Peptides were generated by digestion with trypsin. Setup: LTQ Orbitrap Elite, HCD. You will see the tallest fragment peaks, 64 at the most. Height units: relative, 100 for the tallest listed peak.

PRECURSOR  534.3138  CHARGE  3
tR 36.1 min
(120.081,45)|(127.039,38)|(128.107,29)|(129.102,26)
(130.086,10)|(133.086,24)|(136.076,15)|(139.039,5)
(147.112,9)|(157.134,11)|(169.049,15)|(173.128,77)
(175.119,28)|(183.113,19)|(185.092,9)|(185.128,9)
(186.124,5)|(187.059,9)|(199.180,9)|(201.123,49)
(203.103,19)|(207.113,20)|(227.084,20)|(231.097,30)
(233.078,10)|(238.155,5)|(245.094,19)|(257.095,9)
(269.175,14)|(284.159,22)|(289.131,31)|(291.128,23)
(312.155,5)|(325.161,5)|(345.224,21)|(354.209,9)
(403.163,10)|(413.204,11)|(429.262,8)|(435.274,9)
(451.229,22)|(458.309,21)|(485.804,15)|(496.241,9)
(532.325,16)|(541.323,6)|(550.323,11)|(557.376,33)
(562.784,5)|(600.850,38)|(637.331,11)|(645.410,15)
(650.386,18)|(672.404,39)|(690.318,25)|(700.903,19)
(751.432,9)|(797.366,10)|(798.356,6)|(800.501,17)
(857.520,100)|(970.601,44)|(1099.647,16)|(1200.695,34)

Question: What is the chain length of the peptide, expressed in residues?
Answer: Its length is 15 residues.

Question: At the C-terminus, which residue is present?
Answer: Arginine, symbol R.

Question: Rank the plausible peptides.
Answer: VTTVTEIGKDVIGLR
Assignment confidence: 99%

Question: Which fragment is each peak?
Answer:
  857.520 y8
  173.128 a2
  201.123 b2
  970.601 y9
  672.404 y6
  600.850 y11(2+)
  1200.695 y11
  557.376 y5
  231.097 int TE
  175.119 y1
  284.159 b3-H2O
  345.224 y3
  458.309 y4
  183.113 b2-H2O
  700.903 y13(2+)
  203.103 int TT
  650.386 y12(2+)
  800.501 y7
  1099.647 y10
  485.804 y9(2+)
  550.323 y10(2+)
  751.432 y14(2+)
  185.092 int TT-H2O
  429.262 y8(2+)
  541.323 y10-H2O(2+)
  186.124 int GK